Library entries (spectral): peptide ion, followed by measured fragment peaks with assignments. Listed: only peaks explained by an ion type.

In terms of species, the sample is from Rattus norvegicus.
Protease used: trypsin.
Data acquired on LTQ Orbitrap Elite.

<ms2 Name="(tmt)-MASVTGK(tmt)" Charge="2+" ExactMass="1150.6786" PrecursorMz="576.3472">
<ms2>
<ion mz="230.17" intensity="100.0" assignment="whole tag"/>
<ion mz="333.22" intensity="8.8" assignment="a1"/>
<ion mz="361.21" intensity="14.3" assignment="b1"/>
<ion mz="376.28" intensity="26.3" assignment="y1"/>
<ion mz="404.25" intensity="2.5" assignment="a2"/>
<ion mz="432.25" intensity="10.7" assignment="b2"/>
<ion mz="433.30" intensity="10.9" assignment="y2"/>
<ion mz="519.28" intensity="13.5" assignment="b3"/>
<ion mz="534.34" intensity="14.6" assignment="y3"/>
<ion mz="590.35" intensity="4.0" assignment="a4"/>
<ion mz="618.35" intensity="9.8" assignment="b4"/>
<ion mz="633.41" intensity="4.5" assignment="y4"/>
<ion mz="719.40" intensity="5.5" assignment="b5"/>
<ion mz="720.45" intensity="9.5" assignment="y5"/>
<ion mz="791.48" intensity="12.4" assignment="y6"/>
</ms2>
</ms2>
Chance of being right: 99%

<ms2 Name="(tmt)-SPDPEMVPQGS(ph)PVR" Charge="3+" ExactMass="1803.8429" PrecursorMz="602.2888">
<ms2>
<ion mz="101.07" intensity="3.7" assignment="imm Q"/>
<ion mz="102.05" intensity="11.5" assignment="imm E"/>
<ion mz="104.05" intensity="39.1" assignment="imm M"/>
<ion mz="158.09" intensity="4.3" assignment="y1-NH3"/>
<ion mz="175.12" intensity="25.8" assignment="y1"/>
<ion mz="198.12" intensity="4.1" assignment="int. PQ-CO"/>
<ion mz="199.11" intensity="4.6" assignment="int. PE-CO"/>
<ion mz="226.12" intensity="8.0" assignment="int. PQ"/>
<ion mz="227.10" intensity="13.8" assignment="int. PE"/>
<ion mz="230.17" intensity="34.7" assignment="whole tag"/>
<ion mz="289.21" intensity="4.7" assignment="a1"/>
<ion mz="317.20" intensity="20.5" assignment="b1"/>
<ion mz="358.14" intensity="3.1" assignment="int. PEM"/>
<ion mz="361.70" intensity="9.7" assignment="y7-H3PO4^2"/>
<ion mz="371.24" intensity="23.7" assignment="y3"/>
<ion mz="410.69" intensity="18.0" assignment="y7^2"/>
<ion mz="440.26" intensity="3.0" assignment="y4-H3PO4"/>
<ion mz="497.28" intensity="20.5" assignment="y5-H3PO4"/>
<ion mz="529.28" intensity="84.4" assignment="b3"/>
<ion mz="595.26" intensity="4.7" assignment="y5"/>
<ion mz="625.34" intensity="11.2" assignment="y6-H3PO4"/>
<ion mz="626.34" intensity="10.8" assignment="b4"/>
<ion mz="706.29" intensity="4.2" assignment="y6-NH3"/>
<ion mz="722.39" intensity="83.4" assignment="y7-H3PO4"/>
<ion mz="727.38" intensity="15.7" assignment="a5"/>
<ion mz="755.38" intensity="100.0" assignment="b5"/>
<ion mz="820.37" intensity="18.1" assignment="y7"/>
<ion mz="821.46" intensity="4.3" assignment="y8-H3PO4"/>
<ion mz="858.42" intensity="12.8" assignment="a6"/>
<ion mz="886.42" intensity="34.9" assignment="b6"/>
<ion mz="952.50" intensity="3.0" assignment="y9-H3PO4"/>
<ion mz="957.49" intensity="3.7" assignment="a7"/>
<ion mz="985.49" intensity="4.2" assignment="b7"/>
</ms2>
</ms2>
Chance of being right: 99%

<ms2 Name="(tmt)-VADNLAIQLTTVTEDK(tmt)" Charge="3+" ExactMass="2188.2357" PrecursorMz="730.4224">
<ms2>
<ion mz="101.07" intensity="18.5" assignment="imm Q"/>
<ion mz="102.05" intensity="16.5" assignment="imm E"/>
<ion mz="230.17" intensity="64.5" assignment="whole tag"/>
<ion mz="242.15" intensity="21.4" assignment="int. IQ"/>
<ion mz="301.24" intensity="5.3" assignment="a1"/>
<ion mz="329.24" intensity="5.9" assignment="b1"/>
<ion mz="376.28" intensity="74.8" assignment="y1"/>
<ion mz="491.30" intensity="21.5" assignment="y2"/>
<ion mz="515.31" intensity="10.2" assignment="b3"/>
<ion mz="620.35" intensity="16.5" assignment="y3"/>
<ion mz="629.35" intensity="46.7" assignment="b4"/>
<ion mz="721.39" intensity="56.3" assignment="y4"/>
<ion mz="742.43" intensity="37.2" assignment="b5"/>
<ion mz="813.47" intensity="100.0" assignment="b6"/>
<ion mz="820.46" intensity="19.8" assignment="y5"/>
<ion mz="921.51" intensity="15.6" assignment="y6"/>
<ion mz="926.55" intensity="41.1" assignment="b7"/>
<ion mz="1022.56" intensity="18.9" assignment="y7"/>
<ion mz="1054.61" intensity="18.8" assignment="b8"/>
</ms2>
</ms2>
Chance of being right: 99%